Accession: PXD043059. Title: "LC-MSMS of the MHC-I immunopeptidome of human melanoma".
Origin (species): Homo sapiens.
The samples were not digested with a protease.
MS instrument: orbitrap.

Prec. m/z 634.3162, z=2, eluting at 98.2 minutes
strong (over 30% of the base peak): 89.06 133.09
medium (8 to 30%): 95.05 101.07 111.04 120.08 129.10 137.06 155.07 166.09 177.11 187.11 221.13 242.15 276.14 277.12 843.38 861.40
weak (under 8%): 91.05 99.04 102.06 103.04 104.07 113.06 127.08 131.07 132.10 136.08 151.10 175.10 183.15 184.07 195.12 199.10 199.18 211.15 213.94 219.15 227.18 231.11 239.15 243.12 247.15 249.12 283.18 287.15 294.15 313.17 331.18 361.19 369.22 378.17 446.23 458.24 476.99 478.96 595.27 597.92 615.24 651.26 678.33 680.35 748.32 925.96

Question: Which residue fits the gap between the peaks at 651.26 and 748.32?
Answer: The gap equals 97.06 and corresponds to proline (P), which has a residue mass of 97.05.

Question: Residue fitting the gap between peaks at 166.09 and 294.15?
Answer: The observed gap, 128.06, agrees with the residue mass of glutamine (Q), 128.06.

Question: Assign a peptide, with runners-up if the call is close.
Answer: TFEDTGPLLQF - secure

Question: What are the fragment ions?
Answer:
y1 +F: 166.09
y2 +Q: 294.15
b2 +TF: 249.12
b3 +E: 378.17
b6 +DTG: 651.26
b7 +P: 748.32
b8 +L: 861.40
y2-H2O: 276.14
y2-NH3: 277.12
b2-H2O: 231.11
b8-H2O: 843.38
a2: 221.13
internal-TGPL: 369.22
imm Q: 101.07
imm E: 102.06
imm F: 120.08